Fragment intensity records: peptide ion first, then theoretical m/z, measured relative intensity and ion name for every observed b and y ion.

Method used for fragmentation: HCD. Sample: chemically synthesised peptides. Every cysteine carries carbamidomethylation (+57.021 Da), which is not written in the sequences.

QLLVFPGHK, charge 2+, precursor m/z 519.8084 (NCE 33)
147.113 Th, 656 y1
242.150 Th, 220 b2
284.172 Th, 196 y2
341.193 Th, 149 y3
355.234 Th, 191 b3
438.246 Th, 999 y4
585.314 Th, 484 y5
684.383 Th, 197 y6
797.467 Th, 157 y7

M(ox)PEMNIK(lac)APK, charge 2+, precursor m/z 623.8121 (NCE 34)
147.113 Th, 430 y1
244.166 Th, 999 y2
245.095 Th, 154 b2
315.203 Th, 340 y3
374.138 Th, 130 b3
505.179 Th, 58 b4
515.319 Th, 253 y4
550.294 Th, 188 y9²⁺
628.403 Th, 154 y5
732.305 Th, 57 b6
742.446 Th, 231 y6
873.486 Th, 305 y7
1002.529 Th, 261 y8
1099.582 Th, 136 y9

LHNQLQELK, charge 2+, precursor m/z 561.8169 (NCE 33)
147.113 Th, 244 y1
251.150 Th, 924 b2
260.197 Th, 249 y2
303.672 Th, 13 b5²⁺
365.193 Th, 104 b3
367.701 Th, 21 b6²⁺
389.239 Th, 70 y3
432.222 Th, 15 b7²⁺
436.745 Th, 7 y7²⁺
493.252 Th, 147 b4
505.275 Th, 999 y8²⁺
517.298 Th, 108 y4
606.336 Th, 107 b5
630.382 Th, 146 y5
734.394 Th, 81 b6
758.441 Th, 139 y6
863.437 Th, 226 b7
872.484 Th, 998 y7
976.521 Th, 45 b8
1009.543 Th, 74 y8

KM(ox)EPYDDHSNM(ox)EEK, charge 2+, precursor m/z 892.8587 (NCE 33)
147.113 Th, 56 y1
405.180 Th, 43 b3
617.246 Th, 340 b10²⁺
665.296 Th, 101 b5
1233.484 Th, 999 b10
1380.520 Th, 210 b11
1380.537 Th, 210 y11
1509.562 Th, 88 b12
1509.580 Th, 88 y12

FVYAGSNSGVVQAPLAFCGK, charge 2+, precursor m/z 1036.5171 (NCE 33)
147.113 Th, 619 y1
247.144 Th, 454 b2
364.165 Th, 313 y3
511.233 Th, 285 y4
582.270 Th, 364 y5
792.407 Th, 999 y7
863.444 Th, 539 y8
1090.571 Th, 340 y10

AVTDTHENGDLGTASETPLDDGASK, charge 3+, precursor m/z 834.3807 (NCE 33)
147.113 Th, 160 y1
171.113 Th, 114 b2
181.605 Th, 213 y4²⁺
234.145 Th, 92 y2
362.203 Th, 167 y4
401.701 Th, 164 y8²⁺
452.225 Th, 76 y9²⁺
477.230 Th, 192 y5
592.257 Th, 201 y6
656.294 Th, 106 b13²⁺
691.813 Th, 344 b14²⁺
802.394 Th, 999 y8
868.380 Th, 100 b8
903.442 Th, 388 y9
1032.484 Th, 175 y10
1040.428 Th, 419 b10
1119.516 Th, 380 y11
1153.512 Th, 228 b11
1190.554 Th, 155 y12
1210.533 Th, 130 b12
1348.623 Th, 77 y14

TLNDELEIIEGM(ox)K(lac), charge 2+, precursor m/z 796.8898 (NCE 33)
215.139 Th, 410 b2
219.134 Th, 999 y1
329.182 Th, 58 b3
423.191 Th, 146 y3
444.209 Th, 81 b4
552.233 Th, 400 y4
573.251 Th, 99 b5
665.317 Th, 279 y5
778.401 Th, 220 y6
907.444 Th, 210 y7
1020.528 Th, 258 y8
1149.571 Th, 133 y9
1264.598 Th, 90 y10
1378.641 Th, 140 y11

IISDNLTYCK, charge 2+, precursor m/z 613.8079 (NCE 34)
147.113 Th, 64 y1
227.175 Th, 170 b2
307.143 Th, 277 y2
314.207 Th, 34 b3
429.234 Th, 6 b4
470.207 Th, 251 y3
543.277 Th, 13 b5
571.254 Th, 229 y4
684.339 Th, 59 y5
798.381 Th, 122 y6
913.408 Th, 82 y7
1000.440 Th, 999 y8
1113.525 Th, 145 y9

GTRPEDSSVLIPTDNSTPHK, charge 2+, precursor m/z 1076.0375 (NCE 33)
284.172 Th, 280 y2
315.178 Th, 123 b3
381.224 Th, 999 y3
656.300 Th, 553 b6
996.474 Th, 884 y9
1042.516 Th, 244 b10
1155.600 Th, 755 b11

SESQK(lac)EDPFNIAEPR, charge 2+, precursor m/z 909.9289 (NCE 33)
175.119 Th, 99 y1
217.082 Th, 201 b2
272.172 Th, 600 y2
304.114 Th, 30 b3
401.214 Th, 92 y3
432.173 Th, 33 b4
472.251 Th, 245 y4
472.253 Th, 245 y8²⁺
585.336 Th, 94 y5
632.289 Th, 72 b5
699.378 Th, 108 y6
846.447 Th, 41 y7
876.358 Th, 24 b7
943.500 Th, 999 y8
1058.526 Th, 326 y9
1187.569 Th, 412 y10
1347.606 Th, 25 b11
1387.685 Th, 219 y11
1602.776 Th, 22 y13